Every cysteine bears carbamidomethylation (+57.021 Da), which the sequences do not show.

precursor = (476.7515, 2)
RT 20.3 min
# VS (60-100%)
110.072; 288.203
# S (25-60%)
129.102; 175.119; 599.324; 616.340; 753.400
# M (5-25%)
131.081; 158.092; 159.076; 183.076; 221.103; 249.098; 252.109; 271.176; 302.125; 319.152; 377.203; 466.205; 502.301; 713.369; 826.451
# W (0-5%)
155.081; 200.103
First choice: AQHNVDLR
ID confidence: high, 99%
Mods: none
Formula: C39H65N15O13
Theoretical neutral mass: 951.4886 Da
Mass error: -0.2 ppm
Bond coverage: 5 of 7
Neutral mass: 951.488 Da
Cleavage: one end was not made by the enzyme
Order not fixed by the main ion series: A1-Q2, V5-D6
Fragment annotation: y(1) at 175.119; y(2) at 288.203; y(4) at 502.301; y(5) at 616.340; y(6) at 753.400; y(6)^2 at 377.203; b(2) at 200.103; y(1)-NH3 at 158.092; y(2)-NH3 at 271.176; b(2)-NH3 at 183.076; b(3)-H2O at 319.152; int HN at 252.109; int HNVD at 466.205; Imm-H at 110.072

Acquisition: Biological source: Synechococcus elongatus PCC 7942 = FACHB-805. Isolated thylakoid membranes digested in-solution with trypsin (Rapigest, ammonium bicarbonate), C18 StageTip desalting; nanoLC-MS/MS on a Q Exactive in data-dependent top-10 mode; label-free quantification in Progenesis QI. Conditions of this sample: strain: PCC 7942; material: isolated thylakoid membranes; genotype: wild type; medium: BG11; treatment: growth light (40 µmol photons m-2 s-1); time: 14 days. Cleaved with trypsin. Data were collected on Q Exactive.